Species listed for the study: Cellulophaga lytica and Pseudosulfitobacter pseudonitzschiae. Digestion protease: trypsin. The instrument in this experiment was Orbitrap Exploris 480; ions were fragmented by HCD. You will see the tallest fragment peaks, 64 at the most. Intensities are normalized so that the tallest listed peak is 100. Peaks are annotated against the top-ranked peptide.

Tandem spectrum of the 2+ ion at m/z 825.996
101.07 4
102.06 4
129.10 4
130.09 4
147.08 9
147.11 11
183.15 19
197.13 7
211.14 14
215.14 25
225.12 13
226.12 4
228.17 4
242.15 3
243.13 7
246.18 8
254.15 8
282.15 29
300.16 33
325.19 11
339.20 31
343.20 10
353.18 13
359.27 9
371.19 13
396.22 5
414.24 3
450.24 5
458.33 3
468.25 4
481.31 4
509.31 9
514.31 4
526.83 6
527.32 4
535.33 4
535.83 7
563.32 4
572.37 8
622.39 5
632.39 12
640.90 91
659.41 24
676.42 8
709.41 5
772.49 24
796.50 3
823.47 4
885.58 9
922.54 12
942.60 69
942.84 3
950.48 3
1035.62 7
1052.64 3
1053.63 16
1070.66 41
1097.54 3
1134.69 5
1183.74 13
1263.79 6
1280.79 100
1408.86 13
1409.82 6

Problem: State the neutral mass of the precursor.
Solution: Computed: 1649.977 Da. Method: (m/z − 1.00728) × 2.

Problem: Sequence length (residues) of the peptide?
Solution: Residue count: 16.

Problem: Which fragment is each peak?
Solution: 101.07 Q immonium | 102.06 a1 | 129.10 y1-H2O | 130.09 y1-NH3 | 147.11 y1 | 183.15 internal PL-CO | 211.14 internal PL | 215.14 a2 | 225.12 b2-H2O | 226.12 internal GAP | 228.17 y2-H2O | 242.15 internal LQ | 243.13 b2 | 246.18 y2 | 282.15 b3-H2O | 300.16 b3 | 339.20 internal PLQ | 343.20 a4 | 353.18 b4-H2O | 359.27 y3 | 371.19 b4 | 396.22 internal PLQG | 414.24 internal LSNV | 450.24 b5-H2O | 458.33 y4 | 468.25 b5 | 509.31 internal PLQGL | 526.83 y10-H2O(2+) | 527.32 y10-NH3(2+) | 535.83 y10(2+) | 563.32 b6-H2O | 572.37 y5 | 622.39 internal PLQGLL | 632.39 y12-NH3(2+) | 640.90 y12(2+) | 659.41 y6 | 676.42 y13(2+) | 772.49 y7 | 885.58 y8 | 942.60 y9 | 1052.64 y10-H2O | 1053.63 y10-NH3 | 1070.66 y10 | 1183.74 y11 | 1280.79 y12 | 1408.86 y14

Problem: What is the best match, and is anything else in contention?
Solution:
* EIGAPLQGLLSNVLVK | secure

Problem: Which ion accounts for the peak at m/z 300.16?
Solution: Peak m/z 300.16 -> b3: the first 3 residues (EIG), charge 1+.

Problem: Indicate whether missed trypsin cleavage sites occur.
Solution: No missed cleavages.

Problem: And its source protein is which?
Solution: Pyruvate carboxylase (Celly_0558, F0RAK0, Cellulophaga lytica), residues 1083 to 1098.

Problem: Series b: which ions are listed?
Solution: b2, b3, b4 and b5.